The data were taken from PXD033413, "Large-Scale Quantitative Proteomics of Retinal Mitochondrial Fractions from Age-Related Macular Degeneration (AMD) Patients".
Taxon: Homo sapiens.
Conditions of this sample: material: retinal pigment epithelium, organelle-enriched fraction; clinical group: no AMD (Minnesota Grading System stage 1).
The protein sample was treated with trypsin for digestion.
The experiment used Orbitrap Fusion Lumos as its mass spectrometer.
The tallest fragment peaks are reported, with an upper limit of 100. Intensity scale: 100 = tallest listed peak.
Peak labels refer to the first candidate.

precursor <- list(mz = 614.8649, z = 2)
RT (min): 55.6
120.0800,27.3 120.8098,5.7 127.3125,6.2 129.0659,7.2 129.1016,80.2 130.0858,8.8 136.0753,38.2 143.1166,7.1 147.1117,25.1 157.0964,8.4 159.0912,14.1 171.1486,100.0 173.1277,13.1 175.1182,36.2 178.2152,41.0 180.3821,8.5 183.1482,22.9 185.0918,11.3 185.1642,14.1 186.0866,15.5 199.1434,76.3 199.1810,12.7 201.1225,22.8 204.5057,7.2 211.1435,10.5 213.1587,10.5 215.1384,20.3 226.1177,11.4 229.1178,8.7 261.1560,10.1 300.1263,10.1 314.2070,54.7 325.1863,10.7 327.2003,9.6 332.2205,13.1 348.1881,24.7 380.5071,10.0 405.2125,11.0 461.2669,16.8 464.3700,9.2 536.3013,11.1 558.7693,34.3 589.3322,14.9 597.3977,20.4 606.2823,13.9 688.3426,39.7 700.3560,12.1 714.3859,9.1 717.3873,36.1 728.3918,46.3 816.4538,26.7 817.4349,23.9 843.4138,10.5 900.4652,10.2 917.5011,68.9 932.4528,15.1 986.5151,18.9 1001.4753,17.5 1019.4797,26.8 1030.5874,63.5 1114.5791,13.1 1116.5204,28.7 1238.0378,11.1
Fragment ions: 129.1016 y1-H2O; 130.0858 y1-NH3; 147.1117 y1; 171.1486 a2; 199.1434 b2; 261.1560 y2; 314.2070 int VIT; 348.1881 y3; 461.2669 y4; 589.3322 y5; 700.3560 y6-NH3; 717.3873 y6; 816.4538 y7; 900.4652 y8-NH3; 917.5011 y8; 1030.5874 y9
Best hit: VVITVQQLSNK
Match confidence: almost certain, 99%
Modifications: none; Precursor mass error: -2.8 ppm; Share of listed intensity explained: 44%; From protein: Rab GTPase-activating protein 1-like (RABGAP1L, Q5R372); Organism: Homo sapiens; Observed mass: 1227.715 Da; Residues whose order the peaks leave open: none